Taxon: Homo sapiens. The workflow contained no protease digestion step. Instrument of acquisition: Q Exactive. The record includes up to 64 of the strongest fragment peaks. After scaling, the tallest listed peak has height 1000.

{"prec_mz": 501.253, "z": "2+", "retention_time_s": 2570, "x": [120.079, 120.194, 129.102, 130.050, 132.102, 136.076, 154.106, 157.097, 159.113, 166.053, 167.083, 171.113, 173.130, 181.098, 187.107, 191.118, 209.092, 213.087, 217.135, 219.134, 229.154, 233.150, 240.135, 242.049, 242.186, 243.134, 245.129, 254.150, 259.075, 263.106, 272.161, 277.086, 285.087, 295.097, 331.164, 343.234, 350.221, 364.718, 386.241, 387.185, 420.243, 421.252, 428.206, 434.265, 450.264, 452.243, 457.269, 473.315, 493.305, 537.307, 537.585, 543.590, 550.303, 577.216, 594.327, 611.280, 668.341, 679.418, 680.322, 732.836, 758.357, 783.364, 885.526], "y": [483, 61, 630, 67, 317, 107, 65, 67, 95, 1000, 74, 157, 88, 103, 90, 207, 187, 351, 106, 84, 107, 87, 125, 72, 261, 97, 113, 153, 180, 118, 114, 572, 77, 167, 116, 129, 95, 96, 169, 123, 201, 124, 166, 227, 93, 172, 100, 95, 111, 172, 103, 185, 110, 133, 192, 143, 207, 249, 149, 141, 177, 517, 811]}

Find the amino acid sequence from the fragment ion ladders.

Neutral mass 1000.491 Da (precursor m/z 501.253, 2+).

For the y series, read from the C-terminus and start from water plus a proton (19.018):
y1 166.053: +147.035 = M(+15.99)
y2 295.097: +129.044 = E
y(n) 680.322: +385.225 = an open gap
What remains between the final y ion and the whole peptide (MH+)? 321.18 = an open gap

b ions read from the N-terminal end; the starting point is a proton (1.007):
b2 209.092: +208.085 = a gap (could be A + H, in either order)
b4 450.264: +241.172 = a gap (could be K + L/I, in either order)
b5 537.307: +87.043 = S
b6 594.327: +57.020 = G
Remaining mass between the last b ion and MH+ - H2O: 389.16 = an open gap

b 209.092 plus y 680.322 differs from the neutral mass plus two protons by 113.09 = L/I
b 450.264 plus y 680.322 differs from the neutral mass plus two protons by 128.08 = K
b 594.327 plus y 295.097 differs from the neutral mass plus two protons by 113.08 = L/I

So far the sequence reads <208.085>LKSGLEM[Oxidation], with masses in place of the unread parts. Read L as L or I.

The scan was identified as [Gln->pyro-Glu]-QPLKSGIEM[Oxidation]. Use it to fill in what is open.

208.085 = [Gln->pyro-Glu]-QP (calculated 208.085)
Whole peptide: calculated 1000.490 Da, measured 1000.491.

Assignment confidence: 99%
Explained peaks:
mz,ion
166.053,y1
181.098,a2
209.092,b2
277.086,y2-H2O
295.097,y2
386.241,internal LKSG
387.185,internal SGIE
450.264,b4
537.307,b5
594.327,b6
680.322,y6